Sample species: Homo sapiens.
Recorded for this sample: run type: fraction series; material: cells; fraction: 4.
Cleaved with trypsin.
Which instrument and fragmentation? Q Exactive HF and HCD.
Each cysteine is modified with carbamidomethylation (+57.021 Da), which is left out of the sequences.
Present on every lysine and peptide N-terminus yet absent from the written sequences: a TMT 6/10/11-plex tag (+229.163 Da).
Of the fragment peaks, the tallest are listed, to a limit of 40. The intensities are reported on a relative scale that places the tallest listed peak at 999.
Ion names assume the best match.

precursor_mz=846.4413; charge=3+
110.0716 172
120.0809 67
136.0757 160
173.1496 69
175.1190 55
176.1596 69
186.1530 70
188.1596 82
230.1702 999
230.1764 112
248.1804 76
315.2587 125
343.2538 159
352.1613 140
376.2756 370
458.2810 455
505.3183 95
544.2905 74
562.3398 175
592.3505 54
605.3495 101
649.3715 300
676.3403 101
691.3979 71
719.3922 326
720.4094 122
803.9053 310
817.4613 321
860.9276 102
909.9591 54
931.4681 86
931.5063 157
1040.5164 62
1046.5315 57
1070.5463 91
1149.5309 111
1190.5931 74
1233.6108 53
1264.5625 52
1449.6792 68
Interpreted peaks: 120.0809 imm(F) | 136.0757 imm(Y) | 230.1702 tag ion | 315.2587 a(1) | 343.2538 b(1) | 376.2756 y(1) | 458.2810 b(2) | 505.3183 y(2) | 544.2905 b(7)^2 | 562.3398 y(3) | 605.3495 b(3) | 649.3715 y(4) | 691.3979 a(4) | 719.3922 b(4) | 720.4094 y(5) | 803.9053 b(11)^2 | 817.4613 y(6) | 860.9276 b(12)^2 | 909.9591 y(14)^2 | 931.4681 b(6) | 931.5063 y(7) | 1040.5164 y(16)^2 | 1046.5315 y(8) | 1070.5463 b(7)-NH3 | 1233.6108 b(8)-NH3
Putative IDs:
1. LDFNPDRYLQDNPASGEK (confident)
Elemental formula: C106[13C]8H175N27[15N]2O36
Calculated mass: 2536.2964 Da
Error: +2.2 ppm
Explained intensity: 79%
Bonds covered: 14 of 17
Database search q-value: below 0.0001
From protein: Lanosterol 14-alpha demethylase (CYP51A1, Q16850)
Residues: 425-442
Neutral mass: 2536.302 Da